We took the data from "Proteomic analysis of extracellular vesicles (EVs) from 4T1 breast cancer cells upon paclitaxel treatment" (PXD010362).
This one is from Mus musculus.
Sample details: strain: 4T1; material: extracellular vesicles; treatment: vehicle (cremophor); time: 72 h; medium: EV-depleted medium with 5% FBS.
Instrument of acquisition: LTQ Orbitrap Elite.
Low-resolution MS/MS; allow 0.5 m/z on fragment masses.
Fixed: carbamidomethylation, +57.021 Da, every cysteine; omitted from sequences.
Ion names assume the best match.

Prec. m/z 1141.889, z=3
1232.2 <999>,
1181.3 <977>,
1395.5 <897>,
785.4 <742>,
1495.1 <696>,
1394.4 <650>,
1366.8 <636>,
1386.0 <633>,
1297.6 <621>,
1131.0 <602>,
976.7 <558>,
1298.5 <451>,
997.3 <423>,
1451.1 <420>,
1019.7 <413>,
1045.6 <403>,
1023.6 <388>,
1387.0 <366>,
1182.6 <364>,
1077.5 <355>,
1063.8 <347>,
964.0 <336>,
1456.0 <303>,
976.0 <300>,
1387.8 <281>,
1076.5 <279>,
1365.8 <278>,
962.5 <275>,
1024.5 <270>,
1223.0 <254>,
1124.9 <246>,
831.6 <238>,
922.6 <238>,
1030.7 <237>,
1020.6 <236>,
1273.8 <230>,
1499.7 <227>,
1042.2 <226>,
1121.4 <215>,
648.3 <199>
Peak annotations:
648.3 y5
785.4 y6 +H
922.6 y7 +H
1023.6 y8 +T
976.0 y16(2+)
1019.7 y17(2+) +S
1076.5 y18(2+) +L
1181.3 y20(2+) +PI
1297.6 y22(2+) +MT
1365.8 y23(2+) +H
1394.4 y24(2+) +G
1451.1 y25(2+) +L
831.6 b8
962.5 b9 +M
1273.8 b12 +TPI
964.0 b18(2+)
1030.7 b28(3+)
1223.0 y21-18(2+)
1456.0 b14-18
1063.8 b20(2+) or b10
1024.5 y8 13C
Top hit: VSIHSLGHMTPILSPQNLLSCDTHHQQGCR (confidence 99%)
Modifications: only the fixed ones | Explained intensity: 48% | Organism: Mus musculus | Neutral mass: 3422.645 Da | Order not fixed by the main ion series: V1-S5, P11-I12, P15-L18, L19-D22, Q26-G28, C29-R30